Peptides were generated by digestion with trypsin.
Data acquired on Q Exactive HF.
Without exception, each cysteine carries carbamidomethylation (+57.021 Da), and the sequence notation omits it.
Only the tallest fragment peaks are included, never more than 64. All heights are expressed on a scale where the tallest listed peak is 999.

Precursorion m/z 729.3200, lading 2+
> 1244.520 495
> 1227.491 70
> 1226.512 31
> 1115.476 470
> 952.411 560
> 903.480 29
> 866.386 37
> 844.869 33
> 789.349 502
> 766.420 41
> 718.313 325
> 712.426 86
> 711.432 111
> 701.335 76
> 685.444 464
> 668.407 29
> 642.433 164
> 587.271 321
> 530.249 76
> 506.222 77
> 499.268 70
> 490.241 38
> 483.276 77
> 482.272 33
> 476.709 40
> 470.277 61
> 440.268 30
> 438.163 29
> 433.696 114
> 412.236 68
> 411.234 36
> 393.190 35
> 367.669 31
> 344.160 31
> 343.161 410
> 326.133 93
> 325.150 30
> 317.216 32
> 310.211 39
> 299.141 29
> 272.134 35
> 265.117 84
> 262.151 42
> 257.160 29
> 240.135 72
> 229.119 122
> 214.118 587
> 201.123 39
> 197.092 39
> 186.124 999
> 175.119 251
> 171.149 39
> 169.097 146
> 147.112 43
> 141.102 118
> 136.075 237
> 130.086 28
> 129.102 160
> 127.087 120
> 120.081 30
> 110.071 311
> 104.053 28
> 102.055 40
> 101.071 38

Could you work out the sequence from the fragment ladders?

The precursor at m/z 729.3200 with charge 2+ has a neutral mass of 1456.625 Da.

Reading the y ions from the C-terminus, with water plus a proton (19.018) as the start:
y1 175.119: +156.101 = R
y2 262.151: +87.032 = S
y3 393.190: +131.039 = M
y4 530.249: +137.059 = H
y5 587.271: +57.022 = G
y6 718.313: +131.042 = M
y7 789.349: +71.036 = A
y8 952.411: +163.062 = Y
y9 1115.476: +163.065 = Y
y10 1244.520: +129.044 = E
From the end of the y ladder to the whole peptide (MH+): 213.11 = a gap that fits G + R, or N + V (order open)

b ladder, read from the N-terminal end, beginning with a proton (1.007):
b2 214.118: +213.111 = a gap that fits G + R, or N + V (order open)
b3 343.161: +129.043 = E
b4 506.222: +163.061 = Y

The steps fix <213.111>EYYAMGHMSR, where a mass stands for residues that they leave open.

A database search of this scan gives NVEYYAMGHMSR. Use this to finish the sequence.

213.111 Da is NV, whose residues add up to 213.111.
Peptide mass: 1456.623 Da (calculated).

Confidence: 99%
Explained peaks:
a2	186.12
b2	214.12
y8	952.41
y7	789.35
y10	1244.52
y9	1115.48
b3	343.16
y6	718.31
y5	587.27
imm(H)	110.07
y1	175.12
imm(Y)	136.08
internal VE	229.12
b3-NH3	326.13
b4	506.22
y4	530.25
y10-NH3	1227.49
y2	262.15
y8^2	476.71
imm(E)	102.06
internal VE-CO	201.12
b2-NH3	197.09
y3	393.19
y10-H2O	1226.51
b3-H2O	325.15
imm(M)	104.05